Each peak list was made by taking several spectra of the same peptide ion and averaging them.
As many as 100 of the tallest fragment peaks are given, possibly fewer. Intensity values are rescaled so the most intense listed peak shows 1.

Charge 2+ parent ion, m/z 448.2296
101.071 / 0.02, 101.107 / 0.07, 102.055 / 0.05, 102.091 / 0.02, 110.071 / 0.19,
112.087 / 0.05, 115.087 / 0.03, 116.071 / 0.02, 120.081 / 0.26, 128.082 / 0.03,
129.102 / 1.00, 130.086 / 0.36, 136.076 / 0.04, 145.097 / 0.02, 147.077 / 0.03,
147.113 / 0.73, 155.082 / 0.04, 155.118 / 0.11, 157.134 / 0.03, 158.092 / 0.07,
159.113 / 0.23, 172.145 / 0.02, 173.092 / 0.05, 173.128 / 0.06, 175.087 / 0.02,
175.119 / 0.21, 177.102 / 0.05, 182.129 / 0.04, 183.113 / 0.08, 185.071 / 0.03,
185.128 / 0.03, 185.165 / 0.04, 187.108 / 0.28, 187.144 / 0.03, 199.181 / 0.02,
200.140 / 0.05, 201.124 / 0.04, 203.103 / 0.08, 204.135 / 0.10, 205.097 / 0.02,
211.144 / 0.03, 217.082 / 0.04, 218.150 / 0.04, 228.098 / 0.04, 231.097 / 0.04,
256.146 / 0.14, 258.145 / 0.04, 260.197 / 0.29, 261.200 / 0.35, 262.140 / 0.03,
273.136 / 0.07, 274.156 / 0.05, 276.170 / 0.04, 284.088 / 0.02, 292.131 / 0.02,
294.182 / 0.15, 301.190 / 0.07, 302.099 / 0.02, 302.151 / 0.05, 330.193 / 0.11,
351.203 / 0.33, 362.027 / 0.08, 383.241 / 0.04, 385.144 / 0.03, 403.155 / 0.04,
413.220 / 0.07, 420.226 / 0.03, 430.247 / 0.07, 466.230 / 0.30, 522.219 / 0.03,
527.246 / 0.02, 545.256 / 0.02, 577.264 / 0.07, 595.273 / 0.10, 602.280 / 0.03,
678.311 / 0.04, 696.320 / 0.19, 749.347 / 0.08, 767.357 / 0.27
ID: KATEN(+0.98)GFK
ID confidence: high
Modifications: deamidation on N5
Formula: C39H62N10O14
Theoretical neutral mass: 894.4447 Da
Intensity explained: 59%
Assignments:
y_1: 147.113
y_2: 294.182
y_3: 351.203
y_4: 466.230
y_5: 595.273
y_6: 696.320
y_7: 767.357
b_2: 200.140
b_3: 301.190
b_5: 545.256
b_5^2: 273.136
b_6: 602.280
b_7: 749.347
y_1-H2O: 129.102
y_1-NH3: 130.086
y_2-H2O: 276.170
y_5-H2O: 577.264
y_6-H2O: 678.311
b_2-H2O: 182.129
b_2-NH3: 183.113
b_5-H2O: 527.246
a_1: 101.107
a_2: 172.145
internal-AT-CO: 145.097
internal-AT-H2O: 155.082
internal-AT: 173.092
internal-GF-CO: 177.102
internal-TE-CO: 203.103
internal-GF: 205.097
internal-TE: 231.097
internal-EN(+0.98)G-H2O: 284.088
internal-EN(+0.98)G: 302.099
Imm-E: 102.055
Imm-F: 120.081

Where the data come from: Sample from Escherichia coli. Which fragmentation method? HCD.